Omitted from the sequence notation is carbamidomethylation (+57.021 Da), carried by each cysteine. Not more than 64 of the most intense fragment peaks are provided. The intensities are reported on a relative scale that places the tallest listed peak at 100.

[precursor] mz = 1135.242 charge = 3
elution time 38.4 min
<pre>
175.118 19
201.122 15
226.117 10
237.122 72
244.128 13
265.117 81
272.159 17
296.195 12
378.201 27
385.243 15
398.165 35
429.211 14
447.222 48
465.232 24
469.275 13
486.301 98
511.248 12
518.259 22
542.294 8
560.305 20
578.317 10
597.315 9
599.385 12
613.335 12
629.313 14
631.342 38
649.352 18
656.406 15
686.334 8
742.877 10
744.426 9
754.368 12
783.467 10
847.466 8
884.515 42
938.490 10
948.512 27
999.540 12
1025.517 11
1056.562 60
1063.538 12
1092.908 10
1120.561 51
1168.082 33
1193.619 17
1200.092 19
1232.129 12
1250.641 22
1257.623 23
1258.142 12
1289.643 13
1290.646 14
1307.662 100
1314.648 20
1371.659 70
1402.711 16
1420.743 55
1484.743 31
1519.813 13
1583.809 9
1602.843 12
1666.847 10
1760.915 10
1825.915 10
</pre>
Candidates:
  TYLSLALDKPANDISAM[+15.9949]VIGGHGDTTM[+15.9949]IPLTR, confident
Calculated monoisotopic mass: 3402.7163 Da
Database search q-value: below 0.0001
Species: Flavobacterium johnsoniae
Peak annotations:
m/z 1307.66: y(13)-CH4SO
m/z 486.30: y(4)
m/z 265.12: b(2)
m/z 237.12: a(2)
m/z 1371.66: y(13)
m/z 1056.56: y(10)-CH4SO
m/z 1420.74: y(14)-CH4SO
m/z 1120.56: y(10)
m/z 447.22: b(4)-H2O
m/z 884.52: y(8)-CH4SO
m/z 631.34: b(6)-H2O
m/z 398.17: int. PAND
m/z 1168.08: y(23)-CH4SO++
m/z 1484.74: y(14)
m/z 378.20: b(3)
m/z 948.51: y(8)
m/z 465.23: b(4)
m/z 1257.62: y(11)
m/z 1250.64: y(12)-CH4SO
m/z 1314.65: y(12)
m/z 560.31: b(5)-H2O
m/z 1200.09: y(23)++
m/z 175.12: y(1)
m/z 649.35: b(6)
m/z 272.16: int. SLA
m/z 1193.62: y(11)-CH4SO
m/z 1402.71: b(13)
m/z 201.12: int. LS
m/z 385.24: int. LSLA
m/z 629.31: y(11)++
m/z 1519.81: y(15)-CH4SO
m/z 244.13: int. DK
m/z 469.28: y(4)-NH3
m/z 599.39: y(5)
m/z 999.54: y(9)-CH4SO
m/z 1602.84: b(15)
m/z 511.25: int. PANDI
m/z 1063.54: y(9)
m/z 742.88: y(14)++
m/z 578.32: b(5)
m/z 783.47: y(7)-CH4SO
m/z 1666.85: y(16)-CH4SO
m/z 597.32: y(11)-CH4SO++
m/z 1583.81: y(15)
m/z 744.43: b(7)-H2O
m/z 686.33: y(13)++
m/z 847.47: y(7)

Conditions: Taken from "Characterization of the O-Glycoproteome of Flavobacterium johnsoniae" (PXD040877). The sample was sourced from Flavobacterium johnsoniae UW101. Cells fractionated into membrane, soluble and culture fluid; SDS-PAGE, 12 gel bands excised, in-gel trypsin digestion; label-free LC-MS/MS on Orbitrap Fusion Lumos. Sample details: strain: UW101; material: soluble fraction; extract: SDS-PAGE gel bands, trypsin digest. Enzymatic digestion was performed using trypsin. These spectra were measured on Orbitrap Fusion Lumos.